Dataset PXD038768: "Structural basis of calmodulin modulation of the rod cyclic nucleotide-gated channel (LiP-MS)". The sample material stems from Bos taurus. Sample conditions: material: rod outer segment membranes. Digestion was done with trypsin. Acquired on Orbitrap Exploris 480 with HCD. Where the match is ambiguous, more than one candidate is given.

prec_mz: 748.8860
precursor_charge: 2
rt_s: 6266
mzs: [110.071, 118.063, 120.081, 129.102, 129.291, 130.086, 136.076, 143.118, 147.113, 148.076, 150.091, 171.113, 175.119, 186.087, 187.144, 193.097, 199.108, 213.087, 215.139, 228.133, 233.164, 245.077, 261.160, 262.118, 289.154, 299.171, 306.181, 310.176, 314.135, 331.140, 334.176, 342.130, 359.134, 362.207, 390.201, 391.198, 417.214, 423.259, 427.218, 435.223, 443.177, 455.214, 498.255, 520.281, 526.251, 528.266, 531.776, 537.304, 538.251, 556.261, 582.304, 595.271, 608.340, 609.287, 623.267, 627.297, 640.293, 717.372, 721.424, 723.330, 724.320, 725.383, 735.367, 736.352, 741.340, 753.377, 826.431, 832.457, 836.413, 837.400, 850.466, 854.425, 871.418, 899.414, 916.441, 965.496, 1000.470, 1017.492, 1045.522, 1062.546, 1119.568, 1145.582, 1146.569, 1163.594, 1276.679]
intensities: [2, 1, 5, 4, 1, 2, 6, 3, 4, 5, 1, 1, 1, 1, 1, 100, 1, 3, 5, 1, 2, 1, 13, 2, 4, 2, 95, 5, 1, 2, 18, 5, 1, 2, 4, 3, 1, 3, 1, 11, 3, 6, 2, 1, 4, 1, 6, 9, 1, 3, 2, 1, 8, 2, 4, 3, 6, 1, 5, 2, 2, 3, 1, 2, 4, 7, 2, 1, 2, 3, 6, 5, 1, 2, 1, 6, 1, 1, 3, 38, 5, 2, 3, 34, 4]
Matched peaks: 147.113 y1, 310.176 y2, 423.259 y3, 537.304 y4, 608.340 y5, 721.424 y6, 850.466 y7, 965.496 y8, 1062.546 y9, 531.776 y9++, 1163.594 y10, 582.304 y10++, 1276.679 y11, 334.176 b2, 435.223 b3, 129.102 y1-H2O, 130.086 y1-NH3, 520.281 y4-NH3, 832.457 y7-H2O, 1045.522 y9-NH3, 1145.582 y10-H2O, 1146.569 y10-NH3, 417.214 b3-H2O, 871.418 b7-H2O, 193.097 a1, 306.181 a2, 171.113 int TP-CO, 186.087 int AN, 187.144 int IT-CO, 199.108 int TP, 213.087 int PD, 215.139 int IT, 228.133 int NL, 245.077 int DE, 299.171 int LAN, 314.135 int TPD, 342.130 int PDE, 391.198 int NLY, 427.218 int ITPD, 443.177 int TPDE, 455.214 int PDEL, 526.251 int PDELA, 640.293 int PDELAN, 136.076 Imm-Y
Possible sequences:
  (cam)-YITPDELANLYK (0.80)